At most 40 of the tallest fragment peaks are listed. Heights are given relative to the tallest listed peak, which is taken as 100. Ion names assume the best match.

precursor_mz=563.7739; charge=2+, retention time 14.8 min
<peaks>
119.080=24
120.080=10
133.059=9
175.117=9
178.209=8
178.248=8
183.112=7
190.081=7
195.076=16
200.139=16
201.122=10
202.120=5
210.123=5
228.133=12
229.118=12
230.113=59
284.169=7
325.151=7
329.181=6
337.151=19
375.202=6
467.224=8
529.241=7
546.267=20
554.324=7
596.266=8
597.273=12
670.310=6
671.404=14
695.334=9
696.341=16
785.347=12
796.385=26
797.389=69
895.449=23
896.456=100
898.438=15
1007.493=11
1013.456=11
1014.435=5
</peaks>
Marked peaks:
m/z 201.122: a2
m/z 229.118: b2
m/z 284.169: y2
m/z 596.266: y5-NH3
m/z 670.310: y6
m/z 785.347: y7
m/z 898.438: y8
m/z 1013.456: y9
First choice: LDLDGDDVHK
Certainty: 0.90
Modifications: none; Molecular formula: C47H75N13O19; Calculated mass: 1125.5302 Da; Error: +2.7 ppm; Intensity explained: 13%; Bond coverage: 5 of 9; Source protein: Uncharacterized protein (I4F81_004902, A0ACC3BWU7); Residues: 111-120; Measured neutral mass: 1125.533 Da; Residues the ladder does not order: G5-V8, H9-K10
Probable second peptide in the scan: TQVTVEYER, 2+, precursor 562.78. Ions: y1 175.117, b2 230.113, b3 329.181, y3 467.224, y5 695.334, y6 796.385, y7 895.449

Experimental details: The sample was taken from Pyropia haitanensis. The sample: material: thalli; treatment: hydrated (control). The proteins were cleaved with trypsin. Fragmentation by HCD; spectra measured on Orbitrap Fusion Lumos.